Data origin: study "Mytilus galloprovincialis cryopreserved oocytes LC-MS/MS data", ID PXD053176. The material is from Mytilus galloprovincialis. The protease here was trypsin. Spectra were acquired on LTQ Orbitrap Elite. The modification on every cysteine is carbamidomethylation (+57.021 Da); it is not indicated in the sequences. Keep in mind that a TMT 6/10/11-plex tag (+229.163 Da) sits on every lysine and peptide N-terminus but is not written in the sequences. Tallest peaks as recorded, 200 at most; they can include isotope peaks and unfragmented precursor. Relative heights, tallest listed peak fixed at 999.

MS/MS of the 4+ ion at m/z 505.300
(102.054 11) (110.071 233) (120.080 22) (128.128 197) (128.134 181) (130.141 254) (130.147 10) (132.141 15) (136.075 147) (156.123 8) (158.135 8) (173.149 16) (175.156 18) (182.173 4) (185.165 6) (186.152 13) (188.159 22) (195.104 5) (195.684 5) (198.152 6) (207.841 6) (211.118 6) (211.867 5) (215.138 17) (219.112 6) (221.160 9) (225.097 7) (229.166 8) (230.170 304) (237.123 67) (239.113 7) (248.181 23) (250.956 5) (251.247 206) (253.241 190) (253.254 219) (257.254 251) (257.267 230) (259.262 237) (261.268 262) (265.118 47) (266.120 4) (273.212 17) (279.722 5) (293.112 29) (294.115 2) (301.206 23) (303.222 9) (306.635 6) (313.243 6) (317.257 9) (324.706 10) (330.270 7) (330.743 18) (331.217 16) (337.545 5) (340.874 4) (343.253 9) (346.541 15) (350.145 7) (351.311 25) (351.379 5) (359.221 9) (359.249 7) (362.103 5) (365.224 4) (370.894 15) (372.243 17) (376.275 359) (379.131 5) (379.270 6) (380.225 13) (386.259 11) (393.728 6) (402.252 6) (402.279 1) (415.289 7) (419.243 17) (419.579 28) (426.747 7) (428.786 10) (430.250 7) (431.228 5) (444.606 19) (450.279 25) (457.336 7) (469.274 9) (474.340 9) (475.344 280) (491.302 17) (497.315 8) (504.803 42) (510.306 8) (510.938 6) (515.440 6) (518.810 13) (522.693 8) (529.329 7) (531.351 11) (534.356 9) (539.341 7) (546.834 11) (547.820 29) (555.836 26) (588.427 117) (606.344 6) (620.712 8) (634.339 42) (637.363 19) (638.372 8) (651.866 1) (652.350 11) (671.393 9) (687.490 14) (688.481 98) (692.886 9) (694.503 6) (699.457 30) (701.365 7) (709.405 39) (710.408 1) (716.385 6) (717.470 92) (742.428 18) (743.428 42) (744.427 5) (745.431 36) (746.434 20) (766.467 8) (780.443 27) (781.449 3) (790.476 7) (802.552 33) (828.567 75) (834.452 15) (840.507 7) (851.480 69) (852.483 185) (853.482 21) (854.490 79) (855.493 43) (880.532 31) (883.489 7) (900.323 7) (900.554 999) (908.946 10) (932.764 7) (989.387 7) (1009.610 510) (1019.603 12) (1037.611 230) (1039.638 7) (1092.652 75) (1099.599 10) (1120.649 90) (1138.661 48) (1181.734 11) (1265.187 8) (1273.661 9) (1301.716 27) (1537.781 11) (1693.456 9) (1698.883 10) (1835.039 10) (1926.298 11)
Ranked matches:
* TKPDHTYEIVK - near certain, 99%
PTMs: only the fixed ones
Explained intensity: 50%
Bond coverage: 9 of 10
Organism: Mytilus galloprovincialis
Matched peaks: b4 900.554; y1 376.275; intact tag 230.170; y2 475.344; reporter ion 130.141; Imm-H 110.071; b5 1037.611; reporter ion 128.128; reporter ion 128.134; Imm-Y 136.075; y3 588.427; b2 688.481; y4 717.470; b6-H2O 1120.649; int. TY-CO 237.123; b6 1138.661; int. TY 265.118; y5 880.532; y4-H2O 699.457; int. YE 293.112; b7 1301.716; b1 331.217; b5^3 346.541; b6^3 380.225; b5-H2O 1019.603; Imm-E 102.054; reporter ion 130.147; a1 303.222; b5-H2O^2 510.306; int. PDH 350.145; y2-H2O 457.336; y1-NH3 359.249; int. HT 239.113; int. HT-CO 211.118; int. TY iso1 266.120; int. YE iso1 294.115